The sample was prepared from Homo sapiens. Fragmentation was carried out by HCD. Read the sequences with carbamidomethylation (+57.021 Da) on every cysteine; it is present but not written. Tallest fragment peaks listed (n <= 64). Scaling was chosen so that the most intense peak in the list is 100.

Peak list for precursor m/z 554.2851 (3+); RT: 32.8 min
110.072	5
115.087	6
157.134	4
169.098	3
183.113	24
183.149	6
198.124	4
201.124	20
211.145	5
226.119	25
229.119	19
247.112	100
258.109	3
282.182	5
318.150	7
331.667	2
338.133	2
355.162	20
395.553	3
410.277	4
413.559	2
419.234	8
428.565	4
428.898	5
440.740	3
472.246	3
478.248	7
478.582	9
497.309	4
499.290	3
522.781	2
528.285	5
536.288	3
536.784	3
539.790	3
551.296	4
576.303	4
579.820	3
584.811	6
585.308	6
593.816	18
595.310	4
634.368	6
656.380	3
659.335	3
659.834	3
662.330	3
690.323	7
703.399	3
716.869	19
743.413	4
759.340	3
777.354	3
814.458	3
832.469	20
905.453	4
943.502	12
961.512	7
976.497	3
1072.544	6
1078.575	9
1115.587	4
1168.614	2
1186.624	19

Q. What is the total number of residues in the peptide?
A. 15 amino acid residues.

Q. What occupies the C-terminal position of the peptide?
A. Residue: methionine (M).

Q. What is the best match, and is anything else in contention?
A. IDPQEPTHSKPLAPM
Certainty: near certain
Other possibilities: none

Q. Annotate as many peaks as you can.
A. 247.112 is y2; 318.150 is y3; 528.285 is y5; 656.380 is y6; 743.413 is y7; 440.740 is y8^2+; 1078.575 is y10; 539.790 is y10^2+; 716.869 is y13^2+; 478.248 is y13^3+; 229.119 is b2; 595.310 is y11-H2O^2+; 659.335 is y12-H2O^2+; 659.834 is y12-NH3^2+; 201.124 is a2; 282.182 is PLA internal; 355.162 is PQE internal; 410.277 is KPLA internal; 551.296 is PTHSK internal; 690.323 is PQEPTH internal; 110.072 is imm. H; 478.582 is y13^3+ M+1